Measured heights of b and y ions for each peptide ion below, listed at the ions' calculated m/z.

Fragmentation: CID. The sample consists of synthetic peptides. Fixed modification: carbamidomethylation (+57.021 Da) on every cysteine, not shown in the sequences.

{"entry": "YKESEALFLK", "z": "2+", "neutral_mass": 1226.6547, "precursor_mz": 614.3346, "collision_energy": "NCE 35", "mzs": [260.197, 292.166, 407.265, 421.208, 508.240, 520.349, 532.803, 591.386, 637.283, 708.320, 720.429, 807.461, 821.404, 936.504, 968.472, 1064.599, 1081.556], "intensities": [3, 19, 6, 15, 2, 4, 23, 10, 4, 2, 6, 35, 6, 100, 7, 2, 9], "ion": ["y_2", "b_2", "y_3", "b_3", "b_4", "y_4", "y_9++", "y_5", "b_5", "b_6", "y_6", "y_7", "b_7", "y_8", "b_8", "y_9", "b_9"]}

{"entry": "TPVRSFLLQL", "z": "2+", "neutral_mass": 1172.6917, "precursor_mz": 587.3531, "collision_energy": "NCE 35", "mzs": [260.160, 298.176, 373.245, 401.235, 454.277, 457.777, 486.329, 521.806, 536.829, 541.309, 688.378, 720.429, 801.462, 876.530, 914.546, 975.599, 1042.604], "intensities": [11, 1, 7, 3, 6, 19, 3, 100, 1, 2, 8, 2, 31, 3, 51, 2, 4], "ion": ["y_2", "b_3", "y_3", "b_7++", "b_4", "b_8++", "y_4", "b_9++", "y_9++", "b_5", "b_6", "y_6", "b_7", "y_7", "b_8", "y_8", "b_9"]}

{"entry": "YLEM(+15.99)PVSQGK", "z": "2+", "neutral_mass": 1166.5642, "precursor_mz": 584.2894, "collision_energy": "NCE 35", "mzs": [204.134, 259.650, 277.155, 308.177, 332.193, 381.694, 406.197, 419.225, 446.216, 502.758, 518.293, 553.233, 615.346, 650.285, 749.354, 762.381, 836.386, 891.424, 964.444, 1004.508, 1021.466], "intensities": [6, 1, 39, 7, 4, 3, 17, 39, 26, 13, 4, 50, 100, 1, 20, 52, 4, 90, 7, 4, 3], "ion": ["y_2", "y_5++", "b_2", "y_6++", "y_3", "y_7++", "b_3", "y_4", "y_8++", "y_9++", "y_5", "b_4", "y_6", "b_5", "b_6", "y_7", "b_7", "y_8", "b_8", "y_9", "b_9"]}

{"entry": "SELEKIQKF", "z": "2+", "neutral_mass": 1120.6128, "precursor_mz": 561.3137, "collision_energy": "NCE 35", "mzs": [166.086, 217.082, 268.166, 294.181, 330.166, 332.213, 396.734, 414.727, 422.240, 453.276, 459.209, 478.774, 517.798, 535.324, 587.304, 663.419, 700.388, 792.461, 828.446, 905.545, 956.541], "intensities": [5, 54, 1, 29, 18, 3, 8, 4, 10, 100, 20, 32, 15, 31, 9, 38, 30, 40, 65, 44, 17], "ion": ["y_1", "b_2", "y_4++", "y_2", "b_3", "y_5++", "y_6++", "b_7++", "y_3", "y_7++", "b_4", "b_8++", "y_8++", "y_4", "b_5", "y_5", "b_6", "y_6", "b_7", "y_7", "b_8"]}

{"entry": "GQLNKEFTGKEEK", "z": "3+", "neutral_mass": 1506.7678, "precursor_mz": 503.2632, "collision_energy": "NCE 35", "mzs": [147.113, 186.087, 271.158, 276.155, 295.661, 299.171, 346.185, 405.198, 419.719, 459.738, 484.240, 488.248, 533.293, 541.309, 548.288, 552.296, 590.314, 605.309, 616.817, 661.851, 670.352, 681.338, 691.362, 725.880, 817.420, 838.430, 918.468, 967.473], "intensities": [1, 17, 1, 14, 2, 5, 4, 2, 11, 10, 34, 4, 1, 4, 2, 1, 9, 43, 18, 100, 10, 4, 5, 2, 1, 1, 1, 1], "ion": ["y_1", "b_2", "b_5++", "y_2", "y_5++", "b_3", "y_6++", "y_3", "y_7++", "b_8++", "y_8++", "b_9++", "y_4", "b_5", "y_9++", "b_10++", "y_5", "y_10++", "b_11++", "y_11++", "b_6", "b_12++", "y_6", "y_12++", "b_7", "y_7", "b_8", "y_8"]}

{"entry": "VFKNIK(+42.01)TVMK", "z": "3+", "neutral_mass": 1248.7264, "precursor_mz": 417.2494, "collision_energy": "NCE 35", "mzs": [147.113, 247.144, 278.153, 324.691, 377.222, 381.233, 386.739, 437.263, 478.269, 486.797, 489.282, 502.302, 552.318, 575.836, 602.366, 648.375, 875.502], "intensities": [2, 13, 2, 2, 2, 9, 9, 2, 19, 1, 2, 100, 3, 81, 1, 3, 2], "ion": ["y_1", "b_2", "y_2", "y_5++", "y_3", "y_6++", "b_6++", "b_7++", "y_4", "b_8++", "b_4", "y_8++", "b_9++", "y_9++", "b_5", "y_5", "y_7"]}

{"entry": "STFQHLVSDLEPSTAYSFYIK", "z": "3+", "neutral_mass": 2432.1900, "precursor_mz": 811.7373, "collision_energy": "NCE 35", "mzs": [260.197, 407.216, 423.260, 446.234, 508.246, 564.788, 570.329, 588.800, 601.273, 629.309, 653.322, 657.361, 677.836, 709.864, 714.357, 721.352, 767.377, 771.875, 820.424, 888.926, 891.461, 900.457, 932.442, 992.509, 1005.976, 1015.484, 1079.541, 1087.507, 1128.568, 1144.050, 1176.594, 1257.611, 1305.636], "intensities": [1, 1, 4, 2, 2, 12, 15, 100, 1, 63, 8, 10, 6, 2, 4, 6, 2, 12, 25, 10, 16, 5, 10, 11, 8, 7, 5, 12, 10, 17, 83, 73, 6], "ion": ["y_2", "b_7++", "y_3", "y_7++", "b_9++", "b_10++", "y_4", "y_10++", "b_5", "b_11++", "y_11++", "y_5", "b_12++", "y_12++", "b_6", "b_13++", "y_13++", "b_14++", "y_6", "b_16++", "y_7", "b_8", "b_17++", "y_8", "b_18++", "b_9", "y_9", "b_19++", "b_10", "b_20++", "y_10", "b_11", "y_11"]}

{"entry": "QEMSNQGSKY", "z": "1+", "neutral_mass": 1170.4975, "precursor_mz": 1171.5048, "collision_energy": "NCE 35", "mzs": [389.149, 397.208, 454.230, 582.288, 590.224, 696.331, 718.282, 775.304, 783.363, 862.336, 914.404, 990.431, 1043.446], "intensities": [1, 3, 10, 14, 7, 24, 9, 6, 35, 14, 100, 63, 8], "ion": ["b_3", "y_3", "y_4", "y_5", "b_5", "y_6", "b_6", "b_7", "y_7", "b_8", "y_8", "b_9", "y_9"]}

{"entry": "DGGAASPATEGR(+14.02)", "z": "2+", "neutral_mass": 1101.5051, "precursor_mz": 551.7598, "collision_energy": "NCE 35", "mzs": [173.056, 230.077, 246.156, 301.114, 322.672, 366.188, 372.151, 375.199, 437.225, 459.183, 465.736, 476.246, 494.246, 627.273, 644.336, 728.321, 731.368, 802.405, 857.364, 873.442], "intensities": [2, 14, 3, 21, 1, 3, 29, 4, 4, 41, 5, 3, 6, 2, 100, 2, 79, 48, 2, 2], "ion": ["b_2", "b_3", "y_2", "b_4", "y_6++", "y_7++", "b_5", "y_3", "y_9++", "b_6", "y_10++", "y_4", "y_11++", "b_8", "y_6", "b_9", "y_7", "y_8", "b_10", "y_9"]}

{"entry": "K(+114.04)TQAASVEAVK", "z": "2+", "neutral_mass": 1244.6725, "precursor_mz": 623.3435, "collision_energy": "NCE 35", "mzs": [246.181, 316.684, 317.218, 344.193, 387.721, 446.261, 451.751, 465.238, 472.251, 500.757, 502.275, 543.289, 545.329, 550.291, 614.326, 632.361, 701.358, 703.398, 774.436, 800.426, 902.494, 929.469, 1000.506, 1003.542, 1099.574], "intensities": [6, 2, 13, 25, 2, 16, 2, 3, 23, 4, 1, 17, 12, 2, 100, 31, 5, 50, 67, 8, 91, 10, 12, 22, 18], "ion": ["y_2", "y_6++", "y_3", "b_2", "y_8++", "y_4", "y_9++", "b_8++", "b_3", "b_9++", "y_10++", "b_4", "y_5", "b_10++", "b_5", "y_6", "b_6", "y_7", "y_8", "b_7", "y_9", "b_8", "b_9", "y_10", "b_10"]}

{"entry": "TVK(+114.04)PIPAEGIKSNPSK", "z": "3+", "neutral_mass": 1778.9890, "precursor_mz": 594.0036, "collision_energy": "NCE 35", "mzs": [201.123, 415.740, 443.261, 515.780, 532.273, 560.822, 564.306, 620.848, 660.367, 669.375, 725.407, 750.451, 790.444, 817.449, 830.473, 1127.605], "intensities": [2, 4, 31, 1, 1, 5, 27, 2, 4, 100, 1, 1, 23, 1, 2, 2], "ion": ["b_2", "y_8++", "b_3", "y_10++", "y_5", "b_10++", "y_11++", "y_12++", "y_6", "y_13++", "b_13++", "b_6", "y_14++", "b_15++", "y_8", "y_11"]}

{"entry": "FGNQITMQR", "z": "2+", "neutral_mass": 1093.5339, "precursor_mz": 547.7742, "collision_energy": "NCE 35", "mzs": [175.119, 205.097, 303.178, 319.140, 388.708, 434.218, 445.729, 447.199, 474.240, 535.266, 560.283, 648.350, 661.330, 776.408, 792.371, 890.451, 920.429, 947.473], "intensities": [6, 2, 15, 10, 2, 31, 19, 23, 6, 100, 19, 48, 6, 18, 5, 6, 5, 7], "ion": ["y_1", "b_2", "y_2", "b_3", "y_6++", "y_3", "y_7++", "b_4", "y_8++", "y_4", "b_5", "y_5", "b_6", "y_6", "b_7", "y_7", "b_8", "y_8"]}